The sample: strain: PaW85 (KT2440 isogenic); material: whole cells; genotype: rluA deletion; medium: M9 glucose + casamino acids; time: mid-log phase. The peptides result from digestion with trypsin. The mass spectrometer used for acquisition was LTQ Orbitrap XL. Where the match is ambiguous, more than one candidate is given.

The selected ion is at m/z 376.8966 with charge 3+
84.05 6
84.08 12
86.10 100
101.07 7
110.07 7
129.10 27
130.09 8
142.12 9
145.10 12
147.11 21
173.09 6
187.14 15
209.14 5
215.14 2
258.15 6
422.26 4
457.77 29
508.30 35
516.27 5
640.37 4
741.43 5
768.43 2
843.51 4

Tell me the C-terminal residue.
K, that is, lysine.

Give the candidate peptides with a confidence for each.
LTAGLREIQK, 99%

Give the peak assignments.
147.11 [y1+], 843.51 [y7+], 422.26 [y7++], 457.77 [y8++], 508.30 [y9++], 215.14 [b2+], 741.43 [b7+], 129.10 [y1-H2O+], 130.09 [y1-NH3+], 258.15 [y2-NH3+], 187.14 [a2+], 145.10 [internal TA-CO], 173.09 [internal TA], 84.05 [E-H2O immonium], 84.08 [K-NH3 immonium], 86.10 [L/I immonium], 101.07 [Q immonium]

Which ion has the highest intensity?
The peak at m/z 86.10 is assigned to L/I immonium, which represents the immonium ion of leucine or isoleucine.

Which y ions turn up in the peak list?
y1, y7, y8 and y9.

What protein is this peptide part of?
5-aminovalerate aminotransferase DavT (davT, Q88RB9), residues 332 to 341.